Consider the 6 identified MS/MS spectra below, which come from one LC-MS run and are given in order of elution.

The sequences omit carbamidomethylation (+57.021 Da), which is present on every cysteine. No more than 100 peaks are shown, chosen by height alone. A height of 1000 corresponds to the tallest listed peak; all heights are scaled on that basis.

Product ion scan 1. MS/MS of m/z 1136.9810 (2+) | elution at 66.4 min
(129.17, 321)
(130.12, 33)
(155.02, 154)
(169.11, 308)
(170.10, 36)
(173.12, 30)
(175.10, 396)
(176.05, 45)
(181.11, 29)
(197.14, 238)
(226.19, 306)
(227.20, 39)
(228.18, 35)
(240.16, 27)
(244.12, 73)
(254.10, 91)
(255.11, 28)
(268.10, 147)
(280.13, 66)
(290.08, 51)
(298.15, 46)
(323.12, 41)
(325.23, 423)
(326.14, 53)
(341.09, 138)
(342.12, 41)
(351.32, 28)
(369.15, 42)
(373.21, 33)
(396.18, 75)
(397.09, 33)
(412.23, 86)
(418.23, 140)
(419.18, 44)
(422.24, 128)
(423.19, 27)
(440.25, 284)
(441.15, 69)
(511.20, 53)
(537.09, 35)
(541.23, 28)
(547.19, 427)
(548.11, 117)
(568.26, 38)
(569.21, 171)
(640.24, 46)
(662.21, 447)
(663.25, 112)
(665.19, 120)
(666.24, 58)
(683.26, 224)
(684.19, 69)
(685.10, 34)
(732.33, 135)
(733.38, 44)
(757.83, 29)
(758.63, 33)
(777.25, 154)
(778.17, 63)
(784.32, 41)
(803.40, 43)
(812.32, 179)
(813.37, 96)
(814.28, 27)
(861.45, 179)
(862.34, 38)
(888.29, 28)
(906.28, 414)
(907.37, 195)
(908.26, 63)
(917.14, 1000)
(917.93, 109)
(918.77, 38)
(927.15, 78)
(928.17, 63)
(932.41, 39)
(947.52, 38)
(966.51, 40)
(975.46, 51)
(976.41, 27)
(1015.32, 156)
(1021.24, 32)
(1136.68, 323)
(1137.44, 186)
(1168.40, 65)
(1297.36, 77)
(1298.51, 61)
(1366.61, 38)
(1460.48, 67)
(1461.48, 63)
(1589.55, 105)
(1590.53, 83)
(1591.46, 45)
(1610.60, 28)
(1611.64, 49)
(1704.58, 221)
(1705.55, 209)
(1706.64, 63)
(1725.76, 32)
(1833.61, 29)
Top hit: ATAPVKDEYEFDEDDEQDR picked at isotope +1
Match confidence: very high
Also possible: none found
Chemical formula: C95H138N24O41 | Bond coverage: 17 of 18 | Precursor neutral mass: 2271.947 Da (M+1 peak)
What each peak is: 917.14 y14++, 662.21 y5, 547.19 y4, 906.28 y7, 175.10 y1, 226.19 b3-H2O, 440.25 b5, 683.26 b7, 1704.58 y13, 1705.55 y13 isotope, 907.37 y7 isotope, 812.32 b8, 1015.32 y16++, 155.02 b2-H2O, 777.25 y6, 418.23 y3, 341.09 b4, 422.24 b5-H2O, 665.19 b7-H2O, 548.11 y4 isotope, 663.25 y5 isotope, 1589.55 y12, 813.37 b8 isotope, 412.23 a5, 1590.53 y12 isotope, 1297.36 y10, 244.12 b3, 441.15 b5 isotope, 684.19 b7 isotope, 1460.48 y11, 1168.40 y9, 1461.48 y11 isotope, 778.17 y6 isotope, 1298.51 y10 isotope, 975.46 b9, 290.08 y2, 419.18 y3 isotope, 323.12 b4-H2O, 784.32 a8, 966.51 y15++, 568.26 b6, 947.52 a9, 1366.61 b12, 1725.76 b15, 1021.24 y8, 173.12 b2, 888.29 y7-H2O, 1610.60 b14, 976.41 b9 isotope

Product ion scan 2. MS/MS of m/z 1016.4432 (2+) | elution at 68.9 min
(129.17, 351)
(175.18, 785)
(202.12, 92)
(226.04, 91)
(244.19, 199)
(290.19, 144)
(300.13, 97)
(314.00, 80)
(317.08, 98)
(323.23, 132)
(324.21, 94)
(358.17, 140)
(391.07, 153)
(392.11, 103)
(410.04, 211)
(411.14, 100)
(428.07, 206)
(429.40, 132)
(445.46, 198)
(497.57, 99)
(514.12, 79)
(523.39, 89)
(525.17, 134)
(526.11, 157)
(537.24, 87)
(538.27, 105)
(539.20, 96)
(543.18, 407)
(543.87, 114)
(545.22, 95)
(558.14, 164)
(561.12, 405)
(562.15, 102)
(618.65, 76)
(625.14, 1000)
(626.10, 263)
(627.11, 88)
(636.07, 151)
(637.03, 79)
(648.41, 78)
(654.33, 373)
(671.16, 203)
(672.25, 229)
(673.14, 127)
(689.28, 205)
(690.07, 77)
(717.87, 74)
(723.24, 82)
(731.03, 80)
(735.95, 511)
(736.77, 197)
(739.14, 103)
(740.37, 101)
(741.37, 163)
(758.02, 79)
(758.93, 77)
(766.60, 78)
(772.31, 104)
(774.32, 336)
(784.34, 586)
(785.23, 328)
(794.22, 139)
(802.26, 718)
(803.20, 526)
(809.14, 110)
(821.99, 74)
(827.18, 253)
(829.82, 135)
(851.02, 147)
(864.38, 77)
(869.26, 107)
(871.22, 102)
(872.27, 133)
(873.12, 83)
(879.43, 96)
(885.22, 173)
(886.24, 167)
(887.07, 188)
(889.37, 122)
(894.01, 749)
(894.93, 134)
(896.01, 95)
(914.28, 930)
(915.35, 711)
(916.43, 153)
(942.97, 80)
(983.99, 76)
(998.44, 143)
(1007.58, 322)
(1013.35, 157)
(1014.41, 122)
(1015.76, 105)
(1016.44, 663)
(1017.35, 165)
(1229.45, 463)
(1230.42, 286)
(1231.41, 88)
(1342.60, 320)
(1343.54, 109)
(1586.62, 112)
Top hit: EDSNDKISEVSSDSFTDR picked at isotope +1
Match confidence: very high
Also possible: none found
Chemical formula: C81H127N23O38 | Bond coverage: 13 of 17 | Precursor neutral mass: 2030.872 Da (M+1 peak)
What each peak is: 625.14 y5, 914.28 y8, 175.18 y1, 894.01 y16++, 802.26 b7, 784.34 b7-H2O or y14-H2O++, 735.95 y13++, 1229.45 y11, 543.18 b5-H2O, 561.12 b5, 774.32 a7, 1342.60 y12, 1230.42 y11 isotope, 626.10 y5 isotope, 827.18 y7, 672.25 b6-NH3 or y12++, 428.07 b4-H2O, 689.28 b6, 671.16 b6-H2O, 1013.35 y9, 391.07 y3, 290.19 y2, 872.27 b8-NH3, 1014.41 y9 isotope, 889.37 b8, 1343.54 y12 isotope, 538.27 y4, 562.15 b5 isotope, 873.12 b8-NH3 isotope, 723.24 y6-NH3, 314.00 b3-H2O

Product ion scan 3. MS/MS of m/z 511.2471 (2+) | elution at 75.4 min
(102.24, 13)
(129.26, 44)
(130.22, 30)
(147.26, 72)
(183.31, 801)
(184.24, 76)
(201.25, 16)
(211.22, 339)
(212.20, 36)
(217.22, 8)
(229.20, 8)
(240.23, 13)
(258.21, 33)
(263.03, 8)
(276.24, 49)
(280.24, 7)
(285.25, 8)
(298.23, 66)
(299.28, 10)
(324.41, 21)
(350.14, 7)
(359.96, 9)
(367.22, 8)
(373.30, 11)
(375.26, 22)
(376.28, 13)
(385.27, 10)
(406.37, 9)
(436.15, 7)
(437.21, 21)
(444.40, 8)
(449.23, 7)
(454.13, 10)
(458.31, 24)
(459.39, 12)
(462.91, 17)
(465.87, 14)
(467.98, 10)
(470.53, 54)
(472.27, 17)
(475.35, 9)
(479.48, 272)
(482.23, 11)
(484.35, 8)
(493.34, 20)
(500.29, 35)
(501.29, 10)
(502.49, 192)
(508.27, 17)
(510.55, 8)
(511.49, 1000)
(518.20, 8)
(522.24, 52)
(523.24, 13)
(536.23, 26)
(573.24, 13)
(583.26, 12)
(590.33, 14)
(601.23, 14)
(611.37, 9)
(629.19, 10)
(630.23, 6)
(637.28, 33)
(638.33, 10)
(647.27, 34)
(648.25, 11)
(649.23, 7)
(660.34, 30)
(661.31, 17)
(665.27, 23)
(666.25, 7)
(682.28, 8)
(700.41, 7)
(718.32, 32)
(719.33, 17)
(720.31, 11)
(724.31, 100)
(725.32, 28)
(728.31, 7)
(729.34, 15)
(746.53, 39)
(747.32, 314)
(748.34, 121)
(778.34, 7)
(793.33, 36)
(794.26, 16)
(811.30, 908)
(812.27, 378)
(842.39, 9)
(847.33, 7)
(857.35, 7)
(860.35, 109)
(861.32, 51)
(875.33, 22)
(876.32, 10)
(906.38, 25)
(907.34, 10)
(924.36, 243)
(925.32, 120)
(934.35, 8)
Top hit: PLSSDM[+15.9949]VEK
Match confidence: very high
Also possible: none found
Chemical formula: C42H72N10O17S | Precursor error: -0.1 ppm | Bond coverage: 8 of 8 | Precursor neutral mass: 1020.480 Da
What each peak is: 811.30 y7, 183.31 a2, 812.27 y7 isotope, 211.22 b2, 924.36 y8, 502.49 prec-H2O++, 925.32 y8 isotope, 724.31 y6, 147.26 y1, 298.23 b3, 522.24 y4, 276.24 y2, 129.26 y1-H2O, 746.53 b7, 793.33 y7-H2O, 500.29 b5, 647.27 b6, 637.28 y5, 258.21 y2-H2O, 718.32 a7, 725.32 y6 isotope, 906.38 y8-H2O, 875.33 b8, 375.26 y3, 794.26 y7-H2O isotope, 523.24 y4 isotope, 648.25 b6 isotope, 907.34 y8-H2O isotope, 638.33 y5 isotope, 501.29 b5 isotope, 876.32 b8 isotope

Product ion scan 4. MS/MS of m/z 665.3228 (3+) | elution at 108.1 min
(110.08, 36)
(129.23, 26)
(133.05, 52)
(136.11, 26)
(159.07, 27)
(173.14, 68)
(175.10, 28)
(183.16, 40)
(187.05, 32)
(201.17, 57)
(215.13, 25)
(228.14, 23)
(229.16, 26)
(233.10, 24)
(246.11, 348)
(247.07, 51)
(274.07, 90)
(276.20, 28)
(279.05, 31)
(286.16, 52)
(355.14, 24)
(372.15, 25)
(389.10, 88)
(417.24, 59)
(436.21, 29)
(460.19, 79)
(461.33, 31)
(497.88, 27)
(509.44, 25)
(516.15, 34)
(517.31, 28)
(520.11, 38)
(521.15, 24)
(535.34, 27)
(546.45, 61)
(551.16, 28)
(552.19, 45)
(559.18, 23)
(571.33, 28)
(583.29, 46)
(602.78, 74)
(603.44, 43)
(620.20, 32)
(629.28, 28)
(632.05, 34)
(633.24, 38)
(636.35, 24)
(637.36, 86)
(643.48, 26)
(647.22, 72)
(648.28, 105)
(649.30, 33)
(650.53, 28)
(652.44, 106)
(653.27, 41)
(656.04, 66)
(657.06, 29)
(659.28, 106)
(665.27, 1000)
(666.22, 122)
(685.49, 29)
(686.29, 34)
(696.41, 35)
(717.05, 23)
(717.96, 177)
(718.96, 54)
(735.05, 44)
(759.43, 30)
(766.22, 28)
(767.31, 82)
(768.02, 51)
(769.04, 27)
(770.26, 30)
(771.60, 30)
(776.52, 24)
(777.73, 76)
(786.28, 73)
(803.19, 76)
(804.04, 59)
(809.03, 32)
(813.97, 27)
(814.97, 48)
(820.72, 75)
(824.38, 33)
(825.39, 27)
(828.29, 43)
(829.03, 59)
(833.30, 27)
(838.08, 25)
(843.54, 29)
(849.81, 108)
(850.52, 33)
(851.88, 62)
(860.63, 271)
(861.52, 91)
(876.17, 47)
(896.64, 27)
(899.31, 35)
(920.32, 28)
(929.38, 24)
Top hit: CIDAVMVLGNSHLFM[+15.9949]NR picked at isotope +1
Match confidence: very high
Also possible: none found
Chemical formula: C84H137N25O25S3 | Bond coverage: 13 of 16 | Precursor neutral mass: 1992.947 Da (M+1 peak)
What each peak is: 246.11 a2, 860.63 y15++, 717.96 y12++, 659.28 prec-H2O+++, 652.44 y11++, 274.07 b2, 389.10 b3, 767.31 y13++, 460.19 b4, 803.19 y14++, 602.78 y10++, 546.45 y9++, 133.05 a1, 583.29 y4, 110.08 imm H, 696.41 y5, 461.33 b4 isotope, 436.21 y3, 175.10 y1, 920.32 y7, 833.30 y6, 559.18 b5

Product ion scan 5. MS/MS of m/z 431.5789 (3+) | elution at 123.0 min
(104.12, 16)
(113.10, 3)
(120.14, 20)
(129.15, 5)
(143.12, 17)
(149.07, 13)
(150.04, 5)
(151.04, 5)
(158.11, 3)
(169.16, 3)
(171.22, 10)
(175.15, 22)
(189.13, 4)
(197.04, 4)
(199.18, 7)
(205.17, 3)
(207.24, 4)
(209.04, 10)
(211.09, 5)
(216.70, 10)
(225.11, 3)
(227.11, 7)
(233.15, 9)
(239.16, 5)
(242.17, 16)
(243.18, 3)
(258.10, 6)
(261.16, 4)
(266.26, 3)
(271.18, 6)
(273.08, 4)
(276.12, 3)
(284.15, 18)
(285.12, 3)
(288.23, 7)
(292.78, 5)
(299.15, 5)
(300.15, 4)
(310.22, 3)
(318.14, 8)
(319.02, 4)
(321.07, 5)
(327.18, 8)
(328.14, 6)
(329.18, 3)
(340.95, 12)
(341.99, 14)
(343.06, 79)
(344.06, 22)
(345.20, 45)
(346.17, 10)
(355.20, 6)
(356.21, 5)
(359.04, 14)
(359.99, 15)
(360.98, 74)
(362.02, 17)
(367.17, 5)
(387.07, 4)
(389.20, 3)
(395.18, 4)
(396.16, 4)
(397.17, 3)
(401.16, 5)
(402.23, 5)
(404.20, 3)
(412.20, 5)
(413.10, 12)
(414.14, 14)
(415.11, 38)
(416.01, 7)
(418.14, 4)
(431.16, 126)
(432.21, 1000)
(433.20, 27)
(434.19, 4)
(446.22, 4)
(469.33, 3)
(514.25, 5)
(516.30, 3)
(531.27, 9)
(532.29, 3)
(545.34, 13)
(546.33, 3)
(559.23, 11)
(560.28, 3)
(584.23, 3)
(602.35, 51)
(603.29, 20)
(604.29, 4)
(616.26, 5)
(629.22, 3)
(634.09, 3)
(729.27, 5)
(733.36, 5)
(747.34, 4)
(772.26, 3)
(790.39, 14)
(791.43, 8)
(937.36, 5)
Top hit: AGLLFGMGLSGIR picked at isotope +1
Match confidence: very high
Also possible: none found
Chemical formula: C58H98N16O15S | Bond coverage: 11 of 12 | Precursor neutral mass: 1291.715 Da (M+1 peak)
What each peak is: 602.35 y6, 345.20 y3, 175.15 y1, 120.14 imm F, 603.29 y6 isotope, 104.12 imm M, 242.17 b3, 414.14 y4-H2O, 790.39 y8, 545.34 y5, 216.70 y4++, 791.43 y8 isotope, 288.23 y2, 355.20 b4, 129.15 b2, 733.36 y7, 367.17 y7++, 747.34 b8, 546.33 y5 isotope, 158.11 y1-NH3, 469.33 y9++

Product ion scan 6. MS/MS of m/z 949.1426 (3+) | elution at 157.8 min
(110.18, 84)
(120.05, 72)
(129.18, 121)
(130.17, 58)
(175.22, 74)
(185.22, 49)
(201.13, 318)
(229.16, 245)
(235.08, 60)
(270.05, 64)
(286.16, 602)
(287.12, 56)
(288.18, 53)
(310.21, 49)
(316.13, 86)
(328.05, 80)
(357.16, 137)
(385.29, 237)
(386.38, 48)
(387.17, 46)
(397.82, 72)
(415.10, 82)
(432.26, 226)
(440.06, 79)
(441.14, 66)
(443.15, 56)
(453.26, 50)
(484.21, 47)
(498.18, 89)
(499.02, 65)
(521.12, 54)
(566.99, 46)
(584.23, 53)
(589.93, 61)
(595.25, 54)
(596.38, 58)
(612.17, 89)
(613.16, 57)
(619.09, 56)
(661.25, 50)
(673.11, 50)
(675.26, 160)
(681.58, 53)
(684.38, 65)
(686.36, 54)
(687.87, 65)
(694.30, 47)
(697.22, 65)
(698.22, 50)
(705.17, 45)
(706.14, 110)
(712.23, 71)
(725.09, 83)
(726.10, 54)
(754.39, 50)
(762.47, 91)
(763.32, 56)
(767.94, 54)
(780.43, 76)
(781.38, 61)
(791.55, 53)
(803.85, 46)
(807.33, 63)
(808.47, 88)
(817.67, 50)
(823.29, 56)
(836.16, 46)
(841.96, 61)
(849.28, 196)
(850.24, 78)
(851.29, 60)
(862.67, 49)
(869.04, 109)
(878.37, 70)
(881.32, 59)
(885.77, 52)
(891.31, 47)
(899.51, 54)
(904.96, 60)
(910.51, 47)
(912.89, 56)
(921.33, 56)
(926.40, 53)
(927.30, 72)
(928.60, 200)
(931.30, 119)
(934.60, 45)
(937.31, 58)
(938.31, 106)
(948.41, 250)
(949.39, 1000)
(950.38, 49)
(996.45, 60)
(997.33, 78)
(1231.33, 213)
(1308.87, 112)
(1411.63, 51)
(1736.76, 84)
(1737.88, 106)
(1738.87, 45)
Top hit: DLGVLDVIFHPTQPW[+31.9898]VFSSGADGTVR
Match confidence: high
Also possible: none found
Chemical formula: C129H193N33O40 | Precursor error: -0.8 ppm | Bond coverage: 13 of 25 | Precursor neutral mass: 2844.406 Da
What each peak is: 286.16 b3, 201.13 a2, 229.16 b2, 385.29 b4, 432.26 y4, 1231.33 y22++, 928.60 y17-H2O++, 849.28 y9, 675.26 y7, 357.16 y3-H2O or a4, 706.14 y13++, 869.04 y16++, 1737.88 y16 isotope, 762.47 y8, 498.18 b5, 110.18 imm H, 1736.76 y16, 850.24 y9 isotope, 175.22 y1, 120.05 imm F, 684.38 a7, 996.45 y10, 937.31 y17++, 763.32 y8 isotope, 386.38 b4 isotope, 694.30 b7-H2O

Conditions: Enzyme used for proteolysis: trypsin. Fragmentation | HCD. The fragment scans are low resolution (about ±0.5 m/z).